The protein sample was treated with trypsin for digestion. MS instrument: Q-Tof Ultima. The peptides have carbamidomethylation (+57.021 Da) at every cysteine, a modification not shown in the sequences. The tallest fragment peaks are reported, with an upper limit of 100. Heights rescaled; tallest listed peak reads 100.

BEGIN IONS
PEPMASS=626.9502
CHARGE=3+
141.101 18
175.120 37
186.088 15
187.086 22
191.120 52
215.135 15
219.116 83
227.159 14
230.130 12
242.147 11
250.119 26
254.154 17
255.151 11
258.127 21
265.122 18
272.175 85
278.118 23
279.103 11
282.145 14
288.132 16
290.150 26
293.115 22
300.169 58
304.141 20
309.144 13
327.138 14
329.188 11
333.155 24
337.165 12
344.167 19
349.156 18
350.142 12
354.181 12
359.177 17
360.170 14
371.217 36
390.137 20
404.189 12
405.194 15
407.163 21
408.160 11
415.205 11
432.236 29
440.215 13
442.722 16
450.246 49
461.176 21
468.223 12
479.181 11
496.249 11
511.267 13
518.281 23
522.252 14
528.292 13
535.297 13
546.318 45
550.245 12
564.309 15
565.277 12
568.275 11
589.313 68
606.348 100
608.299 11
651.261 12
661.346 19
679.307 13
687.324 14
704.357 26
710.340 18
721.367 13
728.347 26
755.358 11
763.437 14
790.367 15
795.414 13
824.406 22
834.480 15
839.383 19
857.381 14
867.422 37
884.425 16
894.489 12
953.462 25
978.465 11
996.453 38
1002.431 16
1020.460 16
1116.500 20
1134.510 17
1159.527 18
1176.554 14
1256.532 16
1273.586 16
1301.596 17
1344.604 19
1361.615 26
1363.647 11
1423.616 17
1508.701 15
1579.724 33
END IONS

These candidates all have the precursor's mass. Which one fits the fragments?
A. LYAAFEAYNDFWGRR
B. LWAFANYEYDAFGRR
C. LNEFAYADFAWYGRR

B.

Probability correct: 99%
Interpreted peaks: 175.120: y1; 272.175: a2; 290.150: internal AFA; 300.169: b2; 333.155: internal FAN; 371.217: y3-NH3; 405.194: internal WAF; 432.236: internal AFGR; 442.722: y7++; 518.281: b4; 589.313: b5; 606.348: y5; 704.357: y6-NH3; 721.367: y6; 790.367: y13++; 867.422: y7-NH3; 884.425: y7; 996.453: y8-NH3; 1159.527: y9-NH3; 1176.554: y9; 1256.532: b10-NH3; 1344.604: b11; 1361.615: y11; 1508.701: y12; 1579.724: y13